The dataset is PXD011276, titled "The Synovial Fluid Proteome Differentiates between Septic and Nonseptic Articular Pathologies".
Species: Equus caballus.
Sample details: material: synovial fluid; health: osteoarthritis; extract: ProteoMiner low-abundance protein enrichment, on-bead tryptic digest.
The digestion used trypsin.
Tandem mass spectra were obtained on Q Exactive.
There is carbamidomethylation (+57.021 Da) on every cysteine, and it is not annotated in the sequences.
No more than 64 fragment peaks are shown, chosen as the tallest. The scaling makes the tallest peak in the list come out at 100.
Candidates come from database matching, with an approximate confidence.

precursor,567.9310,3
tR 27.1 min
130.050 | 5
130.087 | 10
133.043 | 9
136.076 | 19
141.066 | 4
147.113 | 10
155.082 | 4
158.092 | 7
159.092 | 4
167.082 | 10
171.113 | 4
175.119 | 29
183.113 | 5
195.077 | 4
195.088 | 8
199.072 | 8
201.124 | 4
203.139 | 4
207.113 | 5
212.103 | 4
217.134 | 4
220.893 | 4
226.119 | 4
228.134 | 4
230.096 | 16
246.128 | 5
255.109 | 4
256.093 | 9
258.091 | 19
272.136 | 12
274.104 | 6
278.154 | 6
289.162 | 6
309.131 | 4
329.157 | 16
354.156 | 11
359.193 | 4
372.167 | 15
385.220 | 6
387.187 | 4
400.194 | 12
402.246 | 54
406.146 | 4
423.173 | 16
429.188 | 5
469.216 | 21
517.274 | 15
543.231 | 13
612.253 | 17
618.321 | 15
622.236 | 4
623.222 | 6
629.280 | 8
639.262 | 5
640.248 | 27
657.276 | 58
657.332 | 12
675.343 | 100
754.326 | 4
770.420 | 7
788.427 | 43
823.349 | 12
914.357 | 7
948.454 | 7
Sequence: SFHGNNPCIGTDLNR
Confidence: 0.99
Runners-up: n/a
Modifications: only the fixed ones
Calculated mass: 1700.7689 Da
Precursor mass error: +1.3 ppm
Intensity explained: 73%
Bonds covered: 12 of 14
Protein's organism: Equus caballus
Observed mass: 1700.771 Da
Order taken from the database: S1-H3
Matched peaks: 175.12 = y1+, 289.16 = y2+, 402.25 = y3+, 517.27 = y4+, 618.32 = y5+, 675.34 = y6+, 788.43 = y7+, 948.45 = y8+, 372.17 = b3+, 429.19 = b4+, 543.23 = b5+, 657.28 = b6+, 754.33 = b7+, 914.36 = b8+, 158.09 = y1-NH3+, 272.14 = y2-NH3+, 385.22 = y3-NH3+, 657.33 = y6-H2O+, 770.42 = y7-H2O+, 354.16 = b3-H2O+, 639.26 = b6-H2O+, 640.25 = b6-NH3+, 207.11 = a2+, 629.28 = a6+, 171.11 = IG internal, 195.09 = HG internal, 212.10 = NP internal, 228.13 = LN internal, 230.10 = PC-CO internal, 256.09 = GTD-H2O internal, 258.09 = PC internal, 274.10 = GTD internal, 309.13 = HGN internal, 387.19 = IGTD internal, 423.17 = HGNN internal, 133.04 = imm(C(cam))